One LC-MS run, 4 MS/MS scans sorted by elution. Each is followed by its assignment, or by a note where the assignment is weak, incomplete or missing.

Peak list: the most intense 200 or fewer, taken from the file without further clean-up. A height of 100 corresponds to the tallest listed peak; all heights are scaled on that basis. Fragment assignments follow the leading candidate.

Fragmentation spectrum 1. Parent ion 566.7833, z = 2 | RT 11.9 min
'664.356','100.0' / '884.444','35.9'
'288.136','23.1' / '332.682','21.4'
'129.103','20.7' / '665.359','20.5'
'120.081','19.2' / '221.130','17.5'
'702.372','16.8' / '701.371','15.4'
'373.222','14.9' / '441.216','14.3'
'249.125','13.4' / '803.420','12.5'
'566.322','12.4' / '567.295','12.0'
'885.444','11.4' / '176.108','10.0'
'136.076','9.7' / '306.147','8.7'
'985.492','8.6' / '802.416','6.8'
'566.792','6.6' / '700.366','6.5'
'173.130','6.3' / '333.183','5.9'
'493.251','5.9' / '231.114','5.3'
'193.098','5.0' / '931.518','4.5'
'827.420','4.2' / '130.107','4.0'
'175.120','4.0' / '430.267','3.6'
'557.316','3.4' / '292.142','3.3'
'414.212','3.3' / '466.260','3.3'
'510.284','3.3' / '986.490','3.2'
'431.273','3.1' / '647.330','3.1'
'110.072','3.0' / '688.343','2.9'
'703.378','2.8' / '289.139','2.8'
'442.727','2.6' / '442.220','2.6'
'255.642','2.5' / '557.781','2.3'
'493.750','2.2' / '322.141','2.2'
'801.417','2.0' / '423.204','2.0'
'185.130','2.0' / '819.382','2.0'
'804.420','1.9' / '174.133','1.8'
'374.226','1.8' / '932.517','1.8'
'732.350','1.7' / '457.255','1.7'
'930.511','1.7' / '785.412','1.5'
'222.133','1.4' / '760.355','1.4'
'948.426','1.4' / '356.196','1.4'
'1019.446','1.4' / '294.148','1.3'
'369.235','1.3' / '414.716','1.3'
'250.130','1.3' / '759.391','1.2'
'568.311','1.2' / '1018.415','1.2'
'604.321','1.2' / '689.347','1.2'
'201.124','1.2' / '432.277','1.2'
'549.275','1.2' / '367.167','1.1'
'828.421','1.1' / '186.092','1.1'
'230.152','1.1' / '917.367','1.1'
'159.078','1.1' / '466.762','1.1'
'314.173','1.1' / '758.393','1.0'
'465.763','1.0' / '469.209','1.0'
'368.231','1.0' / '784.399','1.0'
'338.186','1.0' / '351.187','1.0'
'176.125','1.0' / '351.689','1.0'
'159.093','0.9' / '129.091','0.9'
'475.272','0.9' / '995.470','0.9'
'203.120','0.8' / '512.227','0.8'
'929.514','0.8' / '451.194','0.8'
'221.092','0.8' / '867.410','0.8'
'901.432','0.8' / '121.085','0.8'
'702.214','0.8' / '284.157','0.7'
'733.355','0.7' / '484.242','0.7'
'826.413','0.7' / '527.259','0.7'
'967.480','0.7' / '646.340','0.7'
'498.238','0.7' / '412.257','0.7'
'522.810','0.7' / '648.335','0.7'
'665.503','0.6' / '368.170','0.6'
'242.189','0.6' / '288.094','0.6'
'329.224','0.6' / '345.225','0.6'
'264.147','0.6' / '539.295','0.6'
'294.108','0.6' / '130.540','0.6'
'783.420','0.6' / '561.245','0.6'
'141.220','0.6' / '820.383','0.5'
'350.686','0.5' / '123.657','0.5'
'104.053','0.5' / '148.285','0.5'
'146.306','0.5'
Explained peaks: none
Proposed peptide: no reliable match

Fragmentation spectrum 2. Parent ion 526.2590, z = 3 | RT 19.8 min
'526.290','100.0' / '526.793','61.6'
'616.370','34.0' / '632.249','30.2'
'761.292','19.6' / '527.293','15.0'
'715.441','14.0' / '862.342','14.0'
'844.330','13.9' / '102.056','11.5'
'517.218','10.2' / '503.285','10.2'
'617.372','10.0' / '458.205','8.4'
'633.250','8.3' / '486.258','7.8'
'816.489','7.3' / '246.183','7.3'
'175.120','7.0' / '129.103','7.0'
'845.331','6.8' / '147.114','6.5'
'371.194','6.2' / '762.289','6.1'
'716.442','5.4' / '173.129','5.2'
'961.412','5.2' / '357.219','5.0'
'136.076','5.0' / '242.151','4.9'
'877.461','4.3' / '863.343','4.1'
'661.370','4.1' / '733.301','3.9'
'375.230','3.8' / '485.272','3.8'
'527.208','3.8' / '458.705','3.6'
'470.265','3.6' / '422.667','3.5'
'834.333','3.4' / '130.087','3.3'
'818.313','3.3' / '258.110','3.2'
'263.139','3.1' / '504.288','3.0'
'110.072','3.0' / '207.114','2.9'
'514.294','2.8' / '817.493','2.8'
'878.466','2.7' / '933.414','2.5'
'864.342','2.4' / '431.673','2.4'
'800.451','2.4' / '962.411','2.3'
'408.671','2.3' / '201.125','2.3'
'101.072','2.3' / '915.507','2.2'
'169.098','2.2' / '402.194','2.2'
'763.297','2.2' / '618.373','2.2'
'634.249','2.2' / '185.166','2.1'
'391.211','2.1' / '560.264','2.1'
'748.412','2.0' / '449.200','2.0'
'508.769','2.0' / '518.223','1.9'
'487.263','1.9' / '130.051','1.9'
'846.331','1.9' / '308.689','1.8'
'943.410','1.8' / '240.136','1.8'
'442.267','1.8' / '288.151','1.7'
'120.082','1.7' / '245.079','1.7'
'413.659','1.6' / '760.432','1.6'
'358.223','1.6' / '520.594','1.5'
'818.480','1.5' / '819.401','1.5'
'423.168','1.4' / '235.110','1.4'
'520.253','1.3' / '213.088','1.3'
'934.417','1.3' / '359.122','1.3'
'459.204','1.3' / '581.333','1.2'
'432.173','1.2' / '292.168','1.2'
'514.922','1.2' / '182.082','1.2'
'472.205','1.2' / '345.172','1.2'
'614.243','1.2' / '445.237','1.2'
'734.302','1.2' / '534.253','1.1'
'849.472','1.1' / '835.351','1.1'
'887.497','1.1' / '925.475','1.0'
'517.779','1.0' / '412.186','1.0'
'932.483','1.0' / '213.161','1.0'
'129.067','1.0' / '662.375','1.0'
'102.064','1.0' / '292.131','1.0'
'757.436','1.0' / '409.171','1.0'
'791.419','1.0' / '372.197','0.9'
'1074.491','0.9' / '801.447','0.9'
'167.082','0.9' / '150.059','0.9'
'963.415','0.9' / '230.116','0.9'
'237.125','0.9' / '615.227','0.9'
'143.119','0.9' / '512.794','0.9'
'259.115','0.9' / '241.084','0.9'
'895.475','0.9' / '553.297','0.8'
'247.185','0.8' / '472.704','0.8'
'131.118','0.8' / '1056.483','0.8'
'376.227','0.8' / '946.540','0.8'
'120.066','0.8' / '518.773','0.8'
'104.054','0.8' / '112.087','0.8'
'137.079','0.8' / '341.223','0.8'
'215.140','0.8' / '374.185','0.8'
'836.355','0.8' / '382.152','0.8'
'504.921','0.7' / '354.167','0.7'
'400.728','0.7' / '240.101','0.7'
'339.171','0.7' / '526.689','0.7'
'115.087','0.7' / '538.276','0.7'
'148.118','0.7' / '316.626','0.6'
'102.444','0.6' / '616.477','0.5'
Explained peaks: none
Proposed peptide: unidentified

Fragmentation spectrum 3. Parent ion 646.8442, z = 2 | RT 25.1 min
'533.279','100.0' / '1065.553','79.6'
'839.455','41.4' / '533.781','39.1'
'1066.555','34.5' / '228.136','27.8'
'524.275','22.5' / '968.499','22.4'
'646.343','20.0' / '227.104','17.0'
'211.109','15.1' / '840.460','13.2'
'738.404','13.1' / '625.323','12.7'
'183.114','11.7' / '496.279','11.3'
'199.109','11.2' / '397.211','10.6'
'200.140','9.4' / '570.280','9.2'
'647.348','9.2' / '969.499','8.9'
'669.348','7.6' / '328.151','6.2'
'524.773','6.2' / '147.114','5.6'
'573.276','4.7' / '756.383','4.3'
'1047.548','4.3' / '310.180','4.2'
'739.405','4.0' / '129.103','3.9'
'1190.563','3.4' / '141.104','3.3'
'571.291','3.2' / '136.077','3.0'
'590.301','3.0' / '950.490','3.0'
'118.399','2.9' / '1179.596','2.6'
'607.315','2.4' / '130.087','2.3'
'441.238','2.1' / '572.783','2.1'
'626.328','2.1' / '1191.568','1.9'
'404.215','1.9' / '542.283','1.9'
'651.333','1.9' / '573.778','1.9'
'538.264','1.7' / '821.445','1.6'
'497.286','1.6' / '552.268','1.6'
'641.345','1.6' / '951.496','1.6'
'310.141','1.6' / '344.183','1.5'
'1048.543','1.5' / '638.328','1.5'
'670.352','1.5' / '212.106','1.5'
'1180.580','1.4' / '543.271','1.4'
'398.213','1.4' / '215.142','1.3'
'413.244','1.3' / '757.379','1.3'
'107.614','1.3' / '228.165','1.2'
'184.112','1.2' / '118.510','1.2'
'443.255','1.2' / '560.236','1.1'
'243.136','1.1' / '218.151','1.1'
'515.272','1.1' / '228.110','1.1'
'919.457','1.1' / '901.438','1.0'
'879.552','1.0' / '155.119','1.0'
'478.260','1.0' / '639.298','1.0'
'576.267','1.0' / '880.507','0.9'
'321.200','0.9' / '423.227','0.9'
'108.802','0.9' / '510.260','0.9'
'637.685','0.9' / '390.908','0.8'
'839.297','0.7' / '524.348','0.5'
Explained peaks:
129.103: y1-18
130.087: y1-17
136.077: immonium Y
147.114: y1
199.109: internal PE-28
200.140: a2
211.109: b2-17
215.142: internal TL
227.104: internal PE
228.110: internal PE iso1
228.136: b2
243.136: internal LE
310.141: internal PET-18
310.180: y2
328.151: internal PET
344.183: internal ETL
397.211: y3
398.213: y3 iso1
441.238: internal PETL
443.255: internal TLEV
496.279: y4
497.286: y4 iso1
524.275: y9-18(2+)
524.773: y9-18(2+) iso1
533.279: y9(2+)
533.781: y9(2+) iso1
570.280: internal PETLE
590.301: y10(2+)
607.315: y5-18
625.323: y5
626.328: y5 iso1
638.328: precursor-17(2+)
651.333: b6-17
669.348: internal PETLEV
670.352: internal PETLEV iso1
738.404: y6
739.405: y6 iso1
821.445: y7-18
839.455: y7
840.460: y7 iso1
950.490: y8-18
951.496: y8-18 iso1
968.499: y8
969.499: y8 iso1
1047.548: y9-18
1048.543: y9-18 iso1
1065.553: y9
1066.555: y9 iso1
1179.596: y10
Proposed peptide: INPETLEVSYK (confident)

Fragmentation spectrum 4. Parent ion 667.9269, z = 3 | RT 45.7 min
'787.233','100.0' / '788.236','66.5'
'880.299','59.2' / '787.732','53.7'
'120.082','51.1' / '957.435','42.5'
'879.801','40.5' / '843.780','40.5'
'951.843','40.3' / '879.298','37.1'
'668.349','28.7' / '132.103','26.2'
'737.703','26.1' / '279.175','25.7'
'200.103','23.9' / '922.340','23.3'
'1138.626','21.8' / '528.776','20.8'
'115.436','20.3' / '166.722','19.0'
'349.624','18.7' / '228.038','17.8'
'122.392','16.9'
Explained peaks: none
Proposed peptide: no reliable match

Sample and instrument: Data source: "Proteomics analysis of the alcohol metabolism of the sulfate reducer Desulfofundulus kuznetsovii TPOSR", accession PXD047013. The sample is from Desulfofundulus sp. TPOSR. Recorded for this sample: strain: TPOSR (DSM 110707); genome: GCF_011393055.1; material: cells; treatment: methanol (20 mM) as electron donor; time: mid-exponential phase. Protease: trypsin. Precursors were fragmented using HCD; instrument: Orbitrap Exploris 480.